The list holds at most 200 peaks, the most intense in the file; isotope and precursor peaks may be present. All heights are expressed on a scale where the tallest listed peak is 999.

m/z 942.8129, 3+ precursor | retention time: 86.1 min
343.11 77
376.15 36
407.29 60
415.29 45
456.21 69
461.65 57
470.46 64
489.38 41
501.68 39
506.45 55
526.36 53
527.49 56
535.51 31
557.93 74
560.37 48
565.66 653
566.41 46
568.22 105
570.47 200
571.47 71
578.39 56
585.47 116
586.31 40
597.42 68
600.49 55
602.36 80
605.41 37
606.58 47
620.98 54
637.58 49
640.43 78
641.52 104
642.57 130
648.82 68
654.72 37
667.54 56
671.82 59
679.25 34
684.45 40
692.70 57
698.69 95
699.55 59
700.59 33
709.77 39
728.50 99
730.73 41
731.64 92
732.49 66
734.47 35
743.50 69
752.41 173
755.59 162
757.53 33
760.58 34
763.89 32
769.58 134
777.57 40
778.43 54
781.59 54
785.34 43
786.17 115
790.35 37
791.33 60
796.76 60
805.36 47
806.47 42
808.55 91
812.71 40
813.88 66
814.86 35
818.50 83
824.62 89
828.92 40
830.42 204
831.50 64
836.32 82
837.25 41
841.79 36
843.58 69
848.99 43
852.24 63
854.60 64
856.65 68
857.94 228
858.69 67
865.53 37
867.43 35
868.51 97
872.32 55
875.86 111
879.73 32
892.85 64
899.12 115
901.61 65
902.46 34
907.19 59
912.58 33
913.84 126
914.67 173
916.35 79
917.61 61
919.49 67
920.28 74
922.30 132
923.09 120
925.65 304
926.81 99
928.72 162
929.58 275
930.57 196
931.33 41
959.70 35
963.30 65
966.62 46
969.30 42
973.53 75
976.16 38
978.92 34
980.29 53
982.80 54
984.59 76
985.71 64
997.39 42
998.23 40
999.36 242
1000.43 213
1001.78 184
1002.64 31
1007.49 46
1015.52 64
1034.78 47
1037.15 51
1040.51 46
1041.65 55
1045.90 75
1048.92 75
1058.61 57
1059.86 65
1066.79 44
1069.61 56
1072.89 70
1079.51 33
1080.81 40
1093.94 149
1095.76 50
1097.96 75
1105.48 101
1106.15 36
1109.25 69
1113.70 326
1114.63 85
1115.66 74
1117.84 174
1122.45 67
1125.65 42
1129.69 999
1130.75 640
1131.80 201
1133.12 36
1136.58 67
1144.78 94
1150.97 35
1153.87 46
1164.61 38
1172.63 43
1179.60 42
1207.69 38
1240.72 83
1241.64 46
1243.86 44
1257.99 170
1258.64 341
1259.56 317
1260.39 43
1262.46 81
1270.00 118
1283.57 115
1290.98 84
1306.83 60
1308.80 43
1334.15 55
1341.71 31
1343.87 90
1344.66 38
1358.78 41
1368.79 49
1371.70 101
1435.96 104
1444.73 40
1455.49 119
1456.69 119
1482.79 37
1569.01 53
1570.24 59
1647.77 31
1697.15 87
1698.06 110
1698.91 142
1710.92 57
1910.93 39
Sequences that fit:
1. DFPEIEVVAINDLLEPDYLAYM(ox)LK (99%)
Formula: C131H200N26O41S; Calculated monoisotopic mass: 2825.4085 Da; Explained intensity: 32%; Cleavages seen: 12 of 23; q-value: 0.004; Observed mass: 2825.417 Da; Residues the ladder does not order: D1-E4, E6-V7, A9-I10, N11-L13, P16-D17, Y18-L19, M22-K24
Fragment matches: y(3) (407.29) | b(4) (489.38) | y(9)(2+) (565.66) | y(4) (570.47) | y(4) M+1 (571.47) | b(5) (602.36) | y(5) (641.52) | b(13)(2+) (728.50) | b(7) (830.42) | b(7) M+1 (831.50) | y(7) (917.61) | b(8) (929.58) | b(8) M+1 (930.57) | y(17)(2+) (999.36) | b(19)(2+) (1093.94) | b(10) (1113.70) | b(10) M+1 (1114.63) | y(9) (1129.69) | y(9) M+1 (1130.75) | y(10)-H2O (1240.72) | y(10) (1258.64) | y(10) M+1 (1259.56) | y(11) (1371.70) | b(14) (1569.01) | b(15) (1698.06) | b(15) M+1 (1698.91)

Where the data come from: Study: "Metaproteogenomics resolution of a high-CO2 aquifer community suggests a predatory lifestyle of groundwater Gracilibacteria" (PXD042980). Sample details: organism: groundwater microbial community; material: filtered groundwater biomass; setting: high-CO2 cold-water geyser groundwater; extract: SDS protein extract, in-gel tryptic digest. Proteins were digested with trypsin. Instrument: LTQ Orbitrap Elite; fragmentation: CID. Fragment masses are of low resolution, good to about 0.5 m/z.